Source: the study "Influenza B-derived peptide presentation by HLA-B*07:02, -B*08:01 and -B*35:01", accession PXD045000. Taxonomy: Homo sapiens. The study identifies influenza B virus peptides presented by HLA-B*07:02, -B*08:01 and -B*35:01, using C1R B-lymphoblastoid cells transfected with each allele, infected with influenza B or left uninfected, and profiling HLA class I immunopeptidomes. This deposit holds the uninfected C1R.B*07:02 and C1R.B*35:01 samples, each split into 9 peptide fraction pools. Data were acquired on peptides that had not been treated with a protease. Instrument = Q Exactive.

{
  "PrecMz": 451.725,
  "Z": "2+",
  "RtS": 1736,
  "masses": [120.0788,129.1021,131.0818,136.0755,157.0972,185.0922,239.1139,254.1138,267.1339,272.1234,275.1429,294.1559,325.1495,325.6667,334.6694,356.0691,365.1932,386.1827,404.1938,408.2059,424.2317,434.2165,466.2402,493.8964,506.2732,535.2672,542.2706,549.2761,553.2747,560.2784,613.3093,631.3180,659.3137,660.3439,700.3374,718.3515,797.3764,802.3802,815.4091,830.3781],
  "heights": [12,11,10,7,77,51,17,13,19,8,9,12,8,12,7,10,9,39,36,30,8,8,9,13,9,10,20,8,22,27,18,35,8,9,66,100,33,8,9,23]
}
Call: SPSAGVHTF (prob. 0.99)
PTMs: none
Chemical formula: C40H59N11O13
Calculated mass: 901.4294 Da
Intensity explained: 73%
Bond coverage: 6 of 8
Source protein: WD and tetratricopeptide repeats protein 1 (WDTC1, Q8N5D0)
Position in protein: 227-235
Protein's organism: Homo sapiens
Precursor neutral mass: 901.435 Da
Stretches of unproven order: G5-V6, T8-F9
Explained peaks: 120.0788 Imm-F | 157.0972 a2 | 185.0922 b2 | 239.1139 int. HT | 254.1138 b3-H2O | 267.1339 y2 | 272.1234 b3 | 294.1559 int. GVH | 325.1495 b4-H2O | 365.1932 int. AGVH | 386.1827 y3-H2O | 404.1938 y3 | 408.2059 y8 2+ | 542.2706 y5-H2O | 549.2761 int. PSAGVH | 560.2784 y5 | 613.3093 y6-H2O | 631.3180 y6 | 700.3374 y7-H2O | 718.3515 y7 | 815.4091 y8